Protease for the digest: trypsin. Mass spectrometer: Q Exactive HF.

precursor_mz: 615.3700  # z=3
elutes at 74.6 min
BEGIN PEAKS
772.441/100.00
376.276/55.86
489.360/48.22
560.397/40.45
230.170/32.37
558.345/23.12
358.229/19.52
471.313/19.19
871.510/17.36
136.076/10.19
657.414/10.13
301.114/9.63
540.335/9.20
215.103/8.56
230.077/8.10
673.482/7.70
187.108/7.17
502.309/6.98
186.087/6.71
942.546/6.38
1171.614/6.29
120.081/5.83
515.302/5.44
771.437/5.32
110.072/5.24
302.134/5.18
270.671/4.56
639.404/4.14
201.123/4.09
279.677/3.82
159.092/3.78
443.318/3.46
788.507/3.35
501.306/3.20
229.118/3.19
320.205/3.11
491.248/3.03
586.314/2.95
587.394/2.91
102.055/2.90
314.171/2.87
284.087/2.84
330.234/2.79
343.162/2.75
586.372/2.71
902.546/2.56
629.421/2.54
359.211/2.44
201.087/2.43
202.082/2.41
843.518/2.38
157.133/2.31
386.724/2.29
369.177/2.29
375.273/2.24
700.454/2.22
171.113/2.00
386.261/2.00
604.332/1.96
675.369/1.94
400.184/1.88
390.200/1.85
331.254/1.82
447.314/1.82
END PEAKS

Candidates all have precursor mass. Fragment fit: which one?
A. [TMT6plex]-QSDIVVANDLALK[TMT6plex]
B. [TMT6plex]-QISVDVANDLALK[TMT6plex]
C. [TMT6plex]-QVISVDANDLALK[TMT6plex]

B
Count the b and y ions that match: 12 for A, 14 for B and 11 for C.

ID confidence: 0.99
Peak assignments:
376.28 → y1
489.36 → y2
560.40 → y3
673.48 → y4
788.51 → y5
902.55 → y6
358.23 → b1
471.31 → b2
558.35 → b3
657.41 → b4
772.44 → b5
871.51 → b6
942.55 → b7
1171.61 → b9
540.34 → b3-H2O
639.40 → b4-H2O
330.23 → a1
443.32 → a2
629.42 → a4
843.52 → a6
171.11 → internal VA
186.09 → internal AN
187.11 → internal SV
201.12 → internal IS
202.08 → internal ND-CO
215.10 → internal VD
229.12 → internal DL
230.08 → internal ND
301.11 → internal AND
302.13 → internal SVD
314.17 → internal VDV
343.16 → internal NDL
400.18 → internal DVAN
230.17 → tag ion